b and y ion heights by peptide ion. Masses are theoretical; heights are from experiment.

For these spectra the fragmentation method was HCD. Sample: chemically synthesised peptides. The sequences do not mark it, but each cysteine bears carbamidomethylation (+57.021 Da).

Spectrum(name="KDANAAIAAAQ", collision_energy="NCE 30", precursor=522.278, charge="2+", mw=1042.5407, mz_array=[147.076, 218.114, 244.129, 286.145, 289.151, 315.166, 342.687, 360.188, 378.206, 413.725, 473.272, 500.246, 571.283, 684.367, 755.405, 826.442, 897.479], intensity_array=[100, 57, 2, 3, 7, 3, 10, 11, 25, 8, 2, 7, 16, 29, 30, 39, 30], annotation=["y1", "y2", "b2", "b6(2+)", "y3", "b3", "b7(2+)", "y4", "b8(2+)", "b9(2+)", "y5", "b5", "b6", "b7", "b8", "b9", "b10"])

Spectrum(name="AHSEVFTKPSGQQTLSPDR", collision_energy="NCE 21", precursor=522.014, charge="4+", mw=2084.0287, mz_array=[175.119, 194.103, 209.103, 237.619, 294.161, 344.685, 387.199, 408.714, 423.879, 425.178, 450.732, 466.565, 474.231, 500.248, 501.254, 524.246, 566.953, 571.285, 587.315, 599.304, 626.318, 635.315, 671.315, 688.362, 699.344, 749.868, 772.362, 806.410], intensity_array=[4, 4, 6, 8, 4, 2, 33, 4, 8, 4, 2, 12, 100, 40, 2, 13, 8, 6, 54, 4, 6, 31, 6, 29, 27, 23, 8, 4], annotation=["y1", "y3(2+)", "b2", "y4(2+)", "y5(2+)", "y6(2+)", "y3", "y7(2+)", "b12(3+)", "b4", "b8(2+)", "b13(3+)", "y4", "b14(3+)", "y9(2+)", "b5", "b16(3+)", "b11(2+)", "y5", "b17(3+)", "y17(3+)", "b12(2+)", "b6", "y6", "b13(2+)", "b14(2+)", "b7", "b15(2+)"])

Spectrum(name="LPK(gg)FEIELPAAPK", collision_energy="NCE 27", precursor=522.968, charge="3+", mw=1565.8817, mz_array=[147.113, 211.144, 242.150, 244.166, 298.692, 315.203, 365.200, 386.240, 419.755, 421.742, 453.282, 483.293, 486.263, 542.805, 596.377, 600.350, 678.880, 725.419, 727.406, 729.393, 838.503, 842.477, 971.520, 1084.604], intensity_array=[1, 1, 41, 20, 7, 6, 6, 6, 2, 6, 3, 100, 11, 3, 28, 3, 2, 29, 9, 38, 5, 16, 47, 9], annotation=["y1", "b2", "y5(2+)", "y2", "y6(2+)", "y3", "b5(2+)", "y4", "y8(2+)", "b6(2+)", "b3", "y5", "b7(2+)", "b8(2+)", "y6", "b4", "y11(2+)", "y7", "y12(2+)", "b5", "y8", "b6", "b7", "b8"])

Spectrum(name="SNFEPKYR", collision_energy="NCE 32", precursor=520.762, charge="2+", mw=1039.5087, mz_array=[175.119, 202.082, 282.169, 338.182, 349.151, 420.224, 466.277, 477.246, 478.193, 563.330, 692.373, 839.441, 866.404], intensity_array=[10, 53, 9, 7, 18, 16, 2, 12, 3, 100, 27, 35, 1], annotation=["y1", "b2", "y4(2+)", "y2", "b3", "y6(2+)", "y3", "y7(2+)", "b4", "y4", "y5", "y6", "b7"])